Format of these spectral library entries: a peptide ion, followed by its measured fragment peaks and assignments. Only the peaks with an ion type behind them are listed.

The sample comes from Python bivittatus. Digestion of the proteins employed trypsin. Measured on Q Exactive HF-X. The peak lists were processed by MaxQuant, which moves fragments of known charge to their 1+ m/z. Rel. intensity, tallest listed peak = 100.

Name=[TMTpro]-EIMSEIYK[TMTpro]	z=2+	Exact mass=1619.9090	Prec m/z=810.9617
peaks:
136.076: 11 [imm(Y)]
305.215: 51 [tag ion]
434.257: 21 [b1]
451.320: 100 [y1]
547.341: 11 [b2]
614.385: 14 [y2]
894.456: 11 [b5]
943.536: 9 [y5]
1007.541: 13 [b6]
END
P(correct): 99%

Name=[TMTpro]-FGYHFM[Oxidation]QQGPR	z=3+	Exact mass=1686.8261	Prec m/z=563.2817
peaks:
110.072: 100 [imm(H)]
120.081: 15 [imm(F)]
136.076: 13 [imm(Y)]
175.119: 10 [y1]
255.145: 5 [y2-NH3]
257.140: 4 [int(HF-CO)]
285.134: 4 [int(HF)]
305.214: 8 [tag ion]
312.167: 5 [y3-NH3]
329.193: 7 [y3]
452.283: 7 [b1]
457.251: 5 [y4]
509.304: 27 [b2]
568.284: 9 [y5-NH3]
585.310: 12 [y5]
644.373: 26 [a3]
668.348: 35 [y6-CH4SO]
672.368: 55 [b3]
732.349: 4 [y6]
781.431: 9 [a4]
809.426: 21 [b4]
815.416: 21 [y7-CH4SO]
952.476: 5 [y8-CH4SO]
1016.473: 4 [y8]
1103.532: 3 [b6]
END
P(correct): 99%

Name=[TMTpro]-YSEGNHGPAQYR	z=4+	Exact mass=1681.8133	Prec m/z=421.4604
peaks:
110.072: 33 [imm(H)]
112.087: 2 [imm(R-NH3)]
136.076: 100 [imm(Y)]
158.092: 4 [y1-NH3]
175.119: 10 [y1]
195.088: 2 [int(HG)]
305.214: 6 [tag ion]
317.669: 2 [y5++]
321.156: 2 [y2-NH3]
338.182: 4 [y2]
449.215: 2 [y3-NH3]
466.241: 4 [y3]
537.277: 3 [y4]
555.758: 3 [y10-H2O++]
617.305: 2 [y5-NH3]
634.330: 25 [y5]
674.324: 2 [y6-NH3]
691.352: 50 [y6]
828.410: 14 [y7]
END
P(correct): 99%

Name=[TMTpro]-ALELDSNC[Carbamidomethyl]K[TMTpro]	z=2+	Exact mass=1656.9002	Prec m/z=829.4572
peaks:
305.214: 67 [tag ion]
348.257: 29 [a1]
376.252: 98 [b1]
451.320: 70 [y1]
489.336: 52 [b2]
611.351: 38 [y2]
618.379: 76 [b3]
725.393: 25 [y3]
731.462: 33 [b4]
812.426: 100 [y4]
846.490: 36 [b5]
927.453: 16 [y5]
1047.564: 22 [b7]
END
P(correct): 99%